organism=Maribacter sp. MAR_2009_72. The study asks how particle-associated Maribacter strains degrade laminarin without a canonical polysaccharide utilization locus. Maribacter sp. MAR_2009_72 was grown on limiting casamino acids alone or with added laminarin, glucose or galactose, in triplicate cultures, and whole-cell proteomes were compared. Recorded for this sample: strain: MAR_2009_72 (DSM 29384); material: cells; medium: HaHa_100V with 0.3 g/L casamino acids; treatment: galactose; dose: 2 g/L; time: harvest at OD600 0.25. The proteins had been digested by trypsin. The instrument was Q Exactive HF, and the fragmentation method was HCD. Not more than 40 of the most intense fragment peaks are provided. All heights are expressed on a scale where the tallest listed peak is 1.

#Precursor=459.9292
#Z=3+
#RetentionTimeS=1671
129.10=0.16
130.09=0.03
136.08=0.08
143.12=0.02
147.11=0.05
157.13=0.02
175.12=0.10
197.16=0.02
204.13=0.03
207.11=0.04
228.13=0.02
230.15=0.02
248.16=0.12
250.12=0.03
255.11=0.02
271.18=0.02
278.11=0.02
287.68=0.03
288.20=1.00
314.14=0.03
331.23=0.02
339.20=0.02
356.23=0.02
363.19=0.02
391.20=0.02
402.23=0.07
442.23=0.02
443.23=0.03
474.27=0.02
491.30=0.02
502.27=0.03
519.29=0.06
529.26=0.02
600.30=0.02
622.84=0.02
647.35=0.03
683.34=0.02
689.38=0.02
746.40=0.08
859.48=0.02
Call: KINYLGDDKLAK (very strong)
Error: -0.4 ppm
Measured neutral mass: 1376.766 Da
Residues whose order the peaks leave open: K1-N3, D8-K9, L10-A11
Fragment matches:
mz,ion
129.10,y1-18
136.08,Y immonium
746.40,y7
519.29,b4
147.11,y1
502.27,b4-17
130.09,y1-17
287.68,y5(2+)
689.38,y6
859.48,y8
491.30,a4
331.23,y3
339.20,b3-17
356.23,b3